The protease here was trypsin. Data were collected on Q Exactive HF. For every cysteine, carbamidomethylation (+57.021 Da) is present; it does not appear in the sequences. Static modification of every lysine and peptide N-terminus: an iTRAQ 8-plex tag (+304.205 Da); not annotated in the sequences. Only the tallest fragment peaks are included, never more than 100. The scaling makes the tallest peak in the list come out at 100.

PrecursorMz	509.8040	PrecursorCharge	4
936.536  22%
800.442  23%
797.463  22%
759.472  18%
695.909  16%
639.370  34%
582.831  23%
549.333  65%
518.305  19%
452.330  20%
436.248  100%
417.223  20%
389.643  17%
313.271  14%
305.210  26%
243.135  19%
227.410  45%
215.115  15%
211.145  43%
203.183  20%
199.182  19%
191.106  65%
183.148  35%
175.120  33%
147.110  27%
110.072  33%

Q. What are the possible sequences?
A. MLPLLEVAEKER
Confidence: 99%
Alternatives: nothing close

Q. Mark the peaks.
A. 175.120 (y1); 183.148 (int. LP-CO); 211.145 (int. LP); 243.135 (int. LE); 305.210 (tag ion); 436.248 (b1); 518.305 (y6^2+); 549.333 (b2); 582.831 (y7^2+); 639.370 (y8^2+); 695.909 (y9^2+); 759.472 (b4); 936.536 (y5)

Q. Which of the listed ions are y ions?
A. y1, y5, y6, y7, y8 and y9.

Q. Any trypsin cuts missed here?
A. 1 (after K10).

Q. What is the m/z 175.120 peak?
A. m/z 175.120: y1, the last residue (R), charge 1+.

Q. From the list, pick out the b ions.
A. b1, b2 and b4.